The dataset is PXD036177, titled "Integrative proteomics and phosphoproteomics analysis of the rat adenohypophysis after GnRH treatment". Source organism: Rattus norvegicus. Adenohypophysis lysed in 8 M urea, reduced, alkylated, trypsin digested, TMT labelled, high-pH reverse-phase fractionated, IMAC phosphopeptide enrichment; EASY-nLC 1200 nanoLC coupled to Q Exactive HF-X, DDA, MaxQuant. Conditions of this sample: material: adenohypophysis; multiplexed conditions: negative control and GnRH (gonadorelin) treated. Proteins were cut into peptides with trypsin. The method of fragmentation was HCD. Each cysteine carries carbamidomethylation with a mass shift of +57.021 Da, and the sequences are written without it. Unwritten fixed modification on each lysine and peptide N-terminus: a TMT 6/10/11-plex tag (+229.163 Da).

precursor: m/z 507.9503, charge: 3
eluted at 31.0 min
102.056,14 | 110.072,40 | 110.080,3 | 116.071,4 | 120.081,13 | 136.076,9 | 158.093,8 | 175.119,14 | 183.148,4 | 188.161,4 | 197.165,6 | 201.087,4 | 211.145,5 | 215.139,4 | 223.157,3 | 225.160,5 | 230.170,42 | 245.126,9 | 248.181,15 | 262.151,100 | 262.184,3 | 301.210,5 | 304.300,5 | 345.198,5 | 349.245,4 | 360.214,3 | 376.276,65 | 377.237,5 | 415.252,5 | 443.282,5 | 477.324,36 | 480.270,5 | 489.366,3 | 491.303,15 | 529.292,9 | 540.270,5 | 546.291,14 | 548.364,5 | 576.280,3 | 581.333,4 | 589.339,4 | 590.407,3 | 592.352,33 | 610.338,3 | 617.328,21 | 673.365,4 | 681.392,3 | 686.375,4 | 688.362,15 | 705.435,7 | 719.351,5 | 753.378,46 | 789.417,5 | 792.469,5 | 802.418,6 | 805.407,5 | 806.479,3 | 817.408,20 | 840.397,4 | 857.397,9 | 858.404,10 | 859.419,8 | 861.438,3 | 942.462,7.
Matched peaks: {"376.276": "y1 +K", "491.303": "y2 +D", "592.352": "y3 +T", "705.435": "y4 +I", "301.210": "b1 +A", "546.291": "b3 +MN", "617.328": "b4 +A", "688.362": "b5 +A", "817.408": "b6 +E", "480.270": "y7-NH3++", "789.417": "a6", "102.056": "imm(E)", "230.170": "cleaved tag"}
Peptide: AMNAAEITDK
Probability: 99%
Modifications: only the fixed ones | Calculated monoisotopic mass: 1520.8274 Da | Matched intensity: 35% | Bond coverage: 8 of 9 | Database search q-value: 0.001 | Observed mass: 1520.829 Da | Termini: one end was not made by the enzyme